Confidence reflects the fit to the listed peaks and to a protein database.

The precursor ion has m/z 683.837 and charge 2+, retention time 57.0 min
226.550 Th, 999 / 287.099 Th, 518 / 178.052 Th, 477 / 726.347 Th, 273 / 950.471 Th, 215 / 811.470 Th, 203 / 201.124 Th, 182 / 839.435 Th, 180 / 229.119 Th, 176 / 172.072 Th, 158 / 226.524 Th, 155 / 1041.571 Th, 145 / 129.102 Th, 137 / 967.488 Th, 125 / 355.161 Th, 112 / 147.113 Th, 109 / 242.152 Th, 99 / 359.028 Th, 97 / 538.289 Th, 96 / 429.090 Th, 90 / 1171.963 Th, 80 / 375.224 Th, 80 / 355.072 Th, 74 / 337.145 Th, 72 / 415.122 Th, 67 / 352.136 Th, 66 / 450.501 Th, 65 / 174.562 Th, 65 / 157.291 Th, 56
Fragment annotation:
287.10 b3
726.35 y6
950.47 y8-17
839.44 y7
172.07 b2
129.10 y1-18
967.49 y8
355.16 y6-17^2
147.11 y1
538.29 y4
375.22 y3
352.14 internal-GMY
Assignment: GNDLQIGMYVEK
Match probability: 50%
Lower-ranked matches: GNDIQIGMYVEK 50%
Precursor neutral mass: 1365.659 Da

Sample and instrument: The biological material was derived from Fomitopsis pinicola. Cleavage enzyme: trypsin. MS instrument: Orbitrap Exploris 480.